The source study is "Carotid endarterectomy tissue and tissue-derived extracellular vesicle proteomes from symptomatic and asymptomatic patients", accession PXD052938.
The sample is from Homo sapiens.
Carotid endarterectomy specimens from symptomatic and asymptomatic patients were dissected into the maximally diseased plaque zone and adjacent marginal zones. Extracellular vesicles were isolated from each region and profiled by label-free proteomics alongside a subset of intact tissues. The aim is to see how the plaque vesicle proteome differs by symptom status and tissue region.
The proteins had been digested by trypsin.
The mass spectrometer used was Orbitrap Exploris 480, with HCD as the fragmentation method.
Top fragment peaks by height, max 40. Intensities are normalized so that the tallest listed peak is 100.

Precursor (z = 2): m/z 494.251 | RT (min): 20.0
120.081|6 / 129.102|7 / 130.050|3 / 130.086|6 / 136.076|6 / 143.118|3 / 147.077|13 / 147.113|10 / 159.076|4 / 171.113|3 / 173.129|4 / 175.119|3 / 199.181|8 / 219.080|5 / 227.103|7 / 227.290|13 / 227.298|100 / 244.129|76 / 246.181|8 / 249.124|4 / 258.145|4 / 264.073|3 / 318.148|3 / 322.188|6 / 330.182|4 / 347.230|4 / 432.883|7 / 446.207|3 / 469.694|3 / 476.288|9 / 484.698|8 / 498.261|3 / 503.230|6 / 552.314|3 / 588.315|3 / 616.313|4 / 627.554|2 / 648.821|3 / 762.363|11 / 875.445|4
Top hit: VAM(ox)ANIQPQ
Assignment confidence: firm, 99%
Calculated mass: 986.4855 Da
Cleavages seen: 6 of 8
Source protein: Vinculin (VCL, P18206)
Protein positions: 739-747
Taxon: Homo sapiens
Measured neutral mass: 986.487 Da
Order not fixed by the main ion series: V1-A2, A4-N5
Identified fragments: 147.077 y1+, 244.129 y2+, 171.113 b2+, 318.148 b3+, 503.230 b5+, 616.313 b6+, 130.050 y1-NH3+, 227.103 y2-NH3+, 552.314 b6-CH4SO+, 143.118 a2+, 588.315 a6+, 446.207 int M(ox)ANI